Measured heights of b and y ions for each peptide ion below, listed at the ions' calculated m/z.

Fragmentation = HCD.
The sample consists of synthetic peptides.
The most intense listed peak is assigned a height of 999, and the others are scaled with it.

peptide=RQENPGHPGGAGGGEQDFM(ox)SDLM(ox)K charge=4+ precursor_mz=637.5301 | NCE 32
147.113 102 y1
285.167 14 b2
294.148 164 y2
313.156 6 b5++
341.667 6 b6++
378.667 39 y6++
386.851 11 b12+++
405.859 28 b13+++
407.232 127 y3
410.196 140 b7++
414.210 53 b3
424.866 16 b14+++
452.201 117 y7++
458.723 15 b8++
467.880 39 b15+++
487.234 40 b9++
515.744 117 b10++
522.259 84 y4
528.253 141 b4
548.909 46 b17+++
551.263 219 b11++
573.744 16 y9++
579.774 303 b12++
608.284 569 b13++
609.291 541 y5
625.305 8 b5
636.795 999 b14++
682.327 141 b6
701.316 820 b15++
756.327 314 y6
765.346 140 b16++
819.386 723 b7
822.859 612 b17++
864.864 10 y17++
896.393 62 b18++
903.395 130 y7
916.438 12 b8
973.460 17 b9
1018.422 130 y8
1070.941 12 b21++
1101.518 7 b11
1146.481 14 y9

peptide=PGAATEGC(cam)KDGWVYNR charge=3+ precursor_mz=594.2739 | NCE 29
155.081 329 b2
175.119 85 y1
226.119 378 b3
289.162 70 y2
297.156 225 b4
369.190 19 y5++
398.203 45 b5
452.225 327 y3
494.214 161 b10++
519.262 95 y8++
522.724 38 b11++
527.246 82 b6
551.294 341 y4
584.267 32 b7
599.277 61 y9++
615.764 38 b12++
627.788 284 y10++
665.298 46 b13++
692.309 174 y11++
737.373 103 y5
742.833 410 y12++
744.298 55 b8
778.352 322 y13++
794.394 305 y6
813.870 363 y14++
842.381 999 y15++
872.393 32 b9
909.421 297 y7
1037.516 71 y8
1197.547 16 y9
1254.568 42 y10
1383.611 16 y11

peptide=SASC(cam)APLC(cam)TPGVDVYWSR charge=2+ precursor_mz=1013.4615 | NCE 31
159.076 74 b2
175.119 68 y1
246.108 44 b3
262.151 78 y2
406.139 48 b4
448.230 83 y3
477.176 101 b5
539.769 50 y9++
574.229 22 b6
590.293 8 y10++
611.294 134 y4
687.313 38 b7
710.362 263 y5
775.377 196 y13++
810.896 55 y14++
825.389 165 y6
847.344 24 b8
924.457 16 y7
948.391 25 b9
981.479 71 y8
1078.532 999 y9
1179.579 343 y10
1339.610 288 y11
1452.694 87 y12
1549.747 768 y13
1620.784 50 y14

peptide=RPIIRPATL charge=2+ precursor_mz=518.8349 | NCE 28
132.102 117 y1
233.150 244 y2
254.161 27 b2
318.719 245 b5++
367.245 50 b3
401.239 179 y4
402.764 100 b7++
440.784 315 y8++
453.288 261 b8++
480.329 100 b4
557.341 31 y5
636.430 90 b5
670.425 68 y6
783.509 52 y7
880.561 999 y8

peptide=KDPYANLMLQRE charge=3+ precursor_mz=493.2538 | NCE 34
148.060 78 y1
216.614 5 y3++
244.129 72 b2
252.626 3 b4++
273.156 49 y4++
288.145 41 b5++
304.162 67 y2
338.676 19 y5++
341.182 12 b3
345.166 24 b6++
395.218 5 y6++
401.708 14 b7++
432.220 349 y3
504.245 154 b4
545.304 999 y4
575.282 130 b5
675.330 3 y11++
676.345 456 y5
689.325 233 b6
789.429 59 y6
802.409 140 b7
903.472 13 y7
933.450 19 b8
974.509 3 y8

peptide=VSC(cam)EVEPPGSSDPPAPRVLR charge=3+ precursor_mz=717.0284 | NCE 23
187.108 12 b2
347.138 12 b3
453.288 273 y8++
476.181 97 b4
554.317 8 y10++
575.249 93 b5
626.344 7 y12++
674.870 43 y13++
704.292 173 b6
723.397 999 y14++
787.918 350 y15++
801.345 9 b7
837.452 168 y16++
898.398 7 b8
901.973 94 y17++
905.568 83 y8
981.989 33 y18++
1025.505 16 y19++
1244.510 27 b12

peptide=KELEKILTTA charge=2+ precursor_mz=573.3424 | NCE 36
191.103 999 y2
258.145 342 b2
292.150 182 y3
371.229 614 b3
427.771 74 b7++
478.295 69 b8++
500.271 387 b4
528.819 60 b9++
628.366 442 b5
646.413 153 y6
741.451 433 b6
775.456 107 y7
854.535 328 b7
888.540 175 y8
955.582 186 b8
1017.583 85 y9

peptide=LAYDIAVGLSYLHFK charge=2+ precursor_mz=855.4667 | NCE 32
147.113 30 y1
185.128 478 b2
294.181 164 y2
348.192 95 b3
431.240 571 y3
463.219 752 b4
532.300 45 y9++
544.324 170 y4
567.819 18 y10++
576.303 75 b5
624.361 22 y11++
647.340 130 b6
681.874 19 y12++
707.388 108 y5
746.408 23 b7
794.420 246 y6
803.430 27 b8
907.504 133 y7
964.525 999 y8
1063.594 582 y9
1134.631 799 y10
1247.715 179 y11
1362.742 163 y12
1525.805 57 y13

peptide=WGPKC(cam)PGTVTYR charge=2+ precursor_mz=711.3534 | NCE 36
175.119 148 y1
244.108 27 b2
439.230 31 y3
477.229 18 y8++
538.298 24 y4
589.803 27 y10++
618.314 31 y11++
629.286 28 b5
696.367 58 y6
793.420 999 y7
953.451 424 y8
1081.546 75 y9
1178.599 33 y10
1235.620 27 y11

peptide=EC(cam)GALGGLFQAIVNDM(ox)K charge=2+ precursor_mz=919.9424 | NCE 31
147.113 92 y1
290.081 307 b2
294.148 538 y2
347.102 503 b3
409.175 250 y3
418.139 575 b4
523.218 969 y4
531.223 174 b5
541.271 63 y9++
588.245 70 b6
622.286 999 y5
645.266 120 b7
735.371 397 y6
758.350 125 b8
806.408 537 y7
905.419 74 b9
934.466 288 y8
1033.477 43 b10
1081.535 575 y9
1104.514 88 b11
1194.619 146 y10
1217.598 40 b12
1251.640 277 y11
1308.662 773 y12
1421.746 225 y13
1492.783 39 y14
1549.804 68 y15

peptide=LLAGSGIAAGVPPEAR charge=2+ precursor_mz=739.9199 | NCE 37
175.119 138 y1
227.175 245 b2
246.156 334 y2
298.213 38 b3
355.234 34 b4
375.199 18 y3
442.266 11 b5
472.251 69 y4
499.287 83 b6
569.304 999 y5
612.372 15 b7
668.373 79 y6
683.409 8 b8
725.394 422 y7
796.431 428 y8
811.467 8 b10
867.468 728 y9
980.552 103 y10
1037.574 213 y11
1124.606 89 y12
1181.627 166 y13
1252.664 217 y14
1365.749 9 y15

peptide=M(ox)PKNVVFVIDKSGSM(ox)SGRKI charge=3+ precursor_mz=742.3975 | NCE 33
416.723 241 b7++
487.233 213 b4
533.787 553 y10++
560.352 245 y5
586.302 265 b5
647.843 282 y12++
685.370 532 b6
707.387 251 y6
770.911 409 y14++
820.445 440 y15++
832.439 468 b7
851.440 551 y8
869.980 207 y16++
927.001 672 y17++
931.507 402 b8
938.472 999 y9
1066.567 241 y10
1181.594 589 y11

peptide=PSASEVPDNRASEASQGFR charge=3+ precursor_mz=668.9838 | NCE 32
175.119 74 y1
185.092 231 b2
256.129 112 b3
343.161 66 b4
379.209 20 y3
472.204 135 b5
507.267 10 y4
554.778 22 y10++
571.272 81 b6
594.299 23 y5
606.286 8 b12++
611.800 795 y11++
665.337 63 y6
669.313 398 y12++
717.840 804 y13++
767.374 386 y14++
783.352 21 b8
794.379 39 y7
831.895 224 y15++
875.411 518 y16++
881.411 21 y8
910.930 721 y17++
952.448 48 y9
954.446 999 y18++
1434.672 8 y13

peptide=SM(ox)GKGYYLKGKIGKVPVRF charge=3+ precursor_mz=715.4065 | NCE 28
166.086 63 y1
235.075 259 b2
292.096 88 b3
322.187 53 y2
420.191 69 b4
458.292 120 y8++
518.309 420 y4
522.340 110 y9++
550.851 319 y10++
551.273 67 b10++
614.898 108 y11++
615.321 489 b11++
617.377 308 y5
640.276 68 b6
671.440 97 y12++
671.863 669 b12++
700.374 101 b13++
745.472 151 y6
752.972 167 y13++
764.421 191 b14++
802.493 999 y7
803.339 94 b7
813.955 233 b15++
834.503 130 y14++
863.014 938 y15++
915.577 536 y8
916.423 105 b8
927.062 78 y16++
955.572 807 y17++
1043.672 64 y9
1044.518 113 b9
1100.694 264 y10